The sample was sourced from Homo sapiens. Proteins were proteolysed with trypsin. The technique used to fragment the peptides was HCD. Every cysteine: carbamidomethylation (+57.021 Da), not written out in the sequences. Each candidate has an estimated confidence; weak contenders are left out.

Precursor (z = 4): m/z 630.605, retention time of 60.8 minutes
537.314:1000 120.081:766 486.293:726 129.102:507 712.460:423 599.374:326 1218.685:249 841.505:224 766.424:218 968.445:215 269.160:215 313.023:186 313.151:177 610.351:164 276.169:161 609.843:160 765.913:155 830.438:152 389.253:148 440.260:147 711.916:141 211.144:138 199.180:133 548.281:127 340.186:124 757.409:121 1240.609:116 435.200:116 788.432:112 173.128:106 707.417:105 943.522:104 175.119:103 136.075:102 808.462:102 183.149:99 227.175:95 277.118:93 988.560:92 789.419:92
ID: FKLPTKNEFIPTNFEILPLEK as its M+1 isotope
Confidence: 0.90
Mods: none
Monoisotopic mass: 2517.3883 Da
Explained intensity: 59%
Observed mass: 2518.391 Da (M+1 peak)
Assignments:
537.314:1000[?] 120.081:766[Imm-F] 486.293:726[y4] 129.102:507[y1-H2O] 712.460:423[y6] 599.374:326[y5] 1218.685:249[b10] 841.505:224[y7] 766.424:218[?] 968.445:215[?] 269.160:215[?] 313.023:186[?] 313.151:177[int(PTN)] 610.351:164[?] 276.169:161[b2] 609.843:160[b10^2] 765.913:155[b13^2] 830.438:152[b14-H2O^2] 389.253:148[b3] 440.260:147[?] 711.916:141[?] 211.144:138[int(LP)] 199.180:133[int(IL-CO)] 548.281:127[?] 340.186:124[int(PLE)] 757.409:121[b13-NH3^2] 1240.609:116[?] 435.200:116[?] 788.432:112[?] 173.128:106[?] 707.417:105[?] 943.522:104[?] 175.119:103[?] 136.075:102[?] 808.462:102[?] 183.149:99[int(LP-CO)] 227.175:95[int(IL)] 277.118:93[int(EF)] 988.560:92[y8] 789.419:92[?]